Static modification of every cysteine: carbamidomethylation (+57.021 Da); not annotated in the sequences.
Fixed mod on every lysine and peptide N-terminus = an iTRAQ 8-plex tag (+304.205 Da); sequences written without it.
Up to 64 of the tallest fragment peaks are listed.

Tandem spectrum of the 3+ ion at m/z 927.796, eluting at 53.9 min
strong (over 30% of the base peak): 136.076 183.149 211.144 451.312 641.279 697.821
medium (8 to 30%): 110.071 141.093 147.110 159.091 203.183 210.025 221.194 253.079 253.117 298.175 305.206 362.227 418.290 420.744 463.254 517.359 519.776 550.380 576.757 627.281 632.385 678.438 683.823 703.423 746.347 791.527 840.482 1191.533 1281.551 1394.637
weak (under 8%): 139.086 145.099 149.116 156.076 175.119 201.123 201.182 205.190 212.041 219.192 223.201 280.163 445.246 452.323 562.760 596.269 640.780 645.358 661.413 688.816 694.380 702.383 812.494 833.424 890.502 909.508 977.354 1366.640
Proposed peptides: {"GPWGMNEDYATDYWLQVK": 0.99}
Modified residues: only the fixed ones | Formula: C114[13C]14H185N29[15N]2O36S | Calculated monoisotopic mass: 2780.3730 Da | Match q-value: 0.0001 | Species: Penaeus vannamei | Observed mass: 2780.366 Da | Stretches of unproven order: P2-W3, N6-D8, Y9-W14
Explained peaks:
ion	m/z
imm. Y	136.076
imm. W	159.091
b1	362.227
y1	451.312
y2	550.380
b3	645.358
y3-NH3	661.413
y3	678.438
b4	702.383
y4	791.527
b5	833.424
b8	1191.533

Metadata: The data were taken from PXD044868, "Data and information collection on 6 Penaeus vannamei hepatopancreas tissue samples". Species sampled: Penaeus vannamei. Conditions of this sample: material: hepatopancreas; treatment: white spot syndrome virus infection; time: 12 h post infection. Proteolytic enzyme: trypsin. The mass spectrometer was Q Exactive HF.